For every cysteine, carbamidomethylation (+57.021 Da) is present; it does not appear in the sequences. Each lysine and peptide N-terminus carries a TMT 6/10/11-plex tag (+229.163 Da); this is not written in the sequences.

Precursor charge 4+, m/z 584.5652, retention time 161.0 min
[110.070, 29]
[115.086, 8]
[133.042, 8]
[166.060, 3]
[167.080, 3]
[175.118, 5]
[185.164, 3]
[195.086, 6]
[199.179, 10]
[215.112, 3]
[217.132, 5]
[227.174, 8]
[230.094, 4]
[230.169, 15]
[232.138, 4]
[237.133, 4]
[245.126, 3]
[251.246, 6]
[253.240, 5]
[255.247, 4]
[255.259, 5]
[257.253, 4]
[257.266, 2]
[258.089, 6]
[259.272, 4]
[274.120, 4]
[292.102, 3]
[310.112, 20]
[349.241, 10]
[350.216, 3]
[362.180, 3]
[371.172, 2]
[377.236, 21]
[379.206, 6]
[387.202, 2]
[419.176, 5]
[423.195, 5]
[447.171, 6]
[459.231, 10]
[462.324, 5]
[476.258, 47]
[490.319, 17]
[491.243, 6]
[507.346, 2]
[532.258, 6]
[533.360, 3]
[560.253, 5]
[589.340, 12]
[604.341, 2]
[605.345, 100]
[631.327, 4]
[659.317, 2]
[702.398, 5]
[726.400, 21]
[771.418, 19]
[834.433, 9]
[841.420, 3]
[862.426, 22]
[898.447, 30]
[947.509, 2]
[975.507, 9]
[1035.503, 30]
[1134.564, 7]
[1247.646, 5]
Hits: {"FLDPCLILVHGDHLPFGR": 0.99}
PTMs: only the fixed ones
Chemical formula: C106[13C]4H168N27[15N]O26S
Explained intensity: 83%
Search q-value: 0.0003
Neutral mass: 2334.232 Da
Marked peaks:
imm(H): 110.07
imm(C(cam)): 133.04
y1: 175.12
HG internal: 195.09
LI-CO internal: 199.18
y2-NH3: 215.11
PF-CO internal: 217.13
LI internal: 227.17
PC-CO internal: 230.09
whole tag: 230.17
y2: 232.14
VH internal: 237.13
PF internal: 245.13
PC internal: 258.09
CL internal: 274.12
HGD internal: 310.11
a1: 349.24
LVH internal: 350.22
y3-NH3: 362.18
PCL internal: 371.17
b1: 377.24
y3: 379.21
CLI internal: 387.20
GDHL internal: 423.20
HGDH internal: 447.17
y4-NH3: 459.23
a2: 462.32
y4: 476.26
b2: 490.32
y5: 589.34
b3: 605.35
b4: 702.40
y6: 726.40
a5: 834.43
y7: 841.42
b5: 862.43
y8: 898.45
a6: 947.51
b6: 975.51
y9: 1035.50
y10: 1134.56
y11: 1247.65

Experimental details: This one is from Mytilus galloprovincialis. The sample: material: oocytes; multiplexed conditions: seawater control, DMSO 1.5 M, ethylene glycol 1.5 M, each cryoprotectant with flash freezing or monitored slow freezing; fraction: 7. Peptides were generated by digestion with trypsin. Instrument of acquisition: LTQ Orbitrap Elite.